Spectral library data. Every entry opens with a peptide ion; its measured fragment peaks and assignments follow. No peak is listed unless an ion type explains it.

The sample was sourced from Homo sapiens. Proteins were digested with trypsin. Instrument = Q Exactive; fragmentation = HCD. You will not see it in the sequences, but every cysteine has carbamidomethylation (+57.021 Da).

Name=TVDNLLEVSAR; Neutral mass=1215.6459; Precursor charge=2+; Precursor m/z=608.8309
    Peak m/z     Relative        label
--------------------------------------
      173.13           99           a2
      175.12            8           y1
      200.14            2   int. NL-CO
      201.12           22           b2
      202.08            2   int. DN-CO
      228.13            2      int. NL
      230.08            9      int. DN
      246.16            2           y2
      298.14            3       b3-H2O
      316.15            6           b3
      329.14            3     int. VDN
      333.19           10           y3
      343.16            6     int. DNL
      413.17            6       b4-NH3
      430.19            5           b4
      432.26           19           y4
      515.28            3           a5
      525.27            3       b5-H2O
      526.25            4       b5-NH3
      543.28            8           b5
      561.30           36           y5
      674.38           68           y6
      787.46           17           y7
      884.48            3           b8
      901.51           28           y8
      998.52            3       y9-H2O
      999.51           12       y9-NH3
     1016.53          100           y9
//
Estimated confidence: very high, 99%

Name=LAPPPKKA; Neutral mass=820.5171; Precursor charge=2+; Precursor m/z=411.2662
    Peak m/z     Relative        label
--------------------------------------
      141.10            2   int. AP-CO
      157.13           25           a2
      167.12            3       b2-H2O
      169.10            3      int. AP
      185.13           15           b2
      195.11            6      int. PP
      218.15           11           y2
      226.15            8      int. PK
      270.68           20        y5 2+
      310.69            3    y6-NH3 2+
      319.20          100        y6 2+
      323.21            5     int. PPK
      354.25            3     int. PKK
      354.72            3        y7 2+
      420.26            3    int. PPPK
      443.30           18           y4
      451.30            9    int. PPKK
      540.35           62           y5
      548.36            5   int. PPPKK
      637.40           39           y6
      708.44            3           y7
//
Estimated confidence: very high, 98%